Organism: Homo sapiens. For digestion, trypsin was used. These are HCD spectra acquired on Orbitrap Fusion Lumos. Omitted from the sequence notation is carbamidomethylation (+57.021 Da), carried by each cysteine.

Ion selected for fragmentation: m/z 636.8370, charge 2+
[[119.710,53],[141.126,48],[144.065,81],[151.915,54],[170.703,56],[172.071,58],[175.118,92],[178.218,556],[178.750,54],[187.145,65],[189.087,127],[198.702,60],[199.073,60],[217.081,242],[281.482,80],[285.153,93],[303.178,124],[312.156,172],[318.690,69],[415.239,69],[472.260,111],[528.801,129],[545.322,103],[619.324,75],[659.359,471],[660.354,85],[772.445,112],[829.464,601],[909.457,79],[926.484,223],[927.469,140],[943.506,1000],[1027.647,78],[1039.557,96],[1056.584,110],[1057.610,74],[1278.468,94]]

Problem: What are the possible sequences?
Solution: {"DTINGLNK[GG]QR": 0.99}

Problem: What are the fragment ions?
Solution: 172.071 -> NG internal, 175.118 -> y(1), 189.087 -> a(2), 199.073 -> b(2)-H2O, 217.081 -> b(2), 303.178 -> y(2), 312.156 -> b(3)-H2O, 415.239 -> y(6)(2+), 472.260 -> y(7)(2+), 528.801 -> y(8)(2+), 545.322 -> y(3), 659.359 -> y(4), 772.445 -> y(5), 829.464 -> y(6), 926.484 -> y(7)-NH3, 943.506 -> y(7), 1039.557 -> y(8)-NH3, 1056.584 -> y(8)

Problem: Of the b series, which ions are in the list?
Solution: b2.